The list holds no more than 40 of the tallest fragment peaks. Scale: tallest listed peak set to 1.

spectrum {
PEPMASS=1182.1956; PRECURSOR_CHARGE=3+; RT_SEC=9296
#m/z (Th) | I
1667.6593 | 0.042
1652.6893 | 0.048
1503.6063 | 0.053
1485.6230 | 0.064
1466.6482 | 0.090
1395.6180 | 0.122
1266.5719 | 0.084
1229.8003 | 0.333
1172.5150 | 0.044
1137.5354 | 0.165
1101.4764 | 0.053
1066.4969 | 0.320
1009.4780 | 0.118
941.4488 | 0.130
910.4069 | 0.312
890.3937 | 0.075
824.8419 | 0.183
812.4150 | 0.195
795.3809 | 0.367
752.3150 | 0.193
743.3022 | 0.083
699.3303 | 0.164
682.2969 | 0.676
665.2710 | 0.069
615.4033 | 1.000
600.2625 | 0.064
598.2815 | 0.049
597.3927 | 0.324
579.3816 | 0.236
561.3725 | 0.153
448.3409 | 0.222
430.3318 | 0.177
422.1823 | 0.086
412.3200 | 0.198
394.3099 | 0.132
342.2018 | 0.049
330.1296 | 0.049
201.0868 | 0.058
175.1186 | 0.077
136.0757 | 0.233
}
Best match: TPSGEQVIEC[Carbamidomethyl]ADDTYILDAAEEAGVDLPYSC[Carbamidomethyl]R (prob. 0.98)
Modifications: carbamidomethylation on C10 and carbamidomethylation on C31; Formula: C149H230N38O58S2; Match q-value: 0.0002; Protein's organism: Chlorella vulgaris; Observed mass: 3543.565 Da; Residues whose order the peaks leave open: T1-Q6, D12-T14, Y15-A19, P28-Y29, S30-C31
Marked peaks: imm. Y (136.0757) | y1 (175.1186) | int. AE (201.0868) | int. AEE (330.1296) | int. VIE (342.2018) | y3 (422.1823) | int. PSGEQV (598.2815) | b6 (600.2625) | y5-NH3 (665.2710) | y5 (682.2969) | b7 (699.3303) | y6 (795.3809) | b8 (812.4150) | y7 (910.4069) | b9 (941.4488) | y8 (1009.4780) | y9 (1066.4969) | b10 (1101.4764) | y10 (1137.5354) | b11 (1172.5150) | y11 (1266.5719) | y12 (1395.6180) | y13 (1466.6482) | b14-H2O (1485.6230) | b14 (1503.6063)

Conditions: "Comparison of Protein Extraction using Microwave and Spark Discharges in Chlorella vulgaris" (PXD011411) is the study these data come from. Organism(s): Chlorella vulgaris. Recorded for this sample: material: whole cells; treatment: spark discharge; extract: pellet; time: directly processed. Proteolytic enzyme: trypsin. Fragmentation: HCD; instrument: Q Exactive.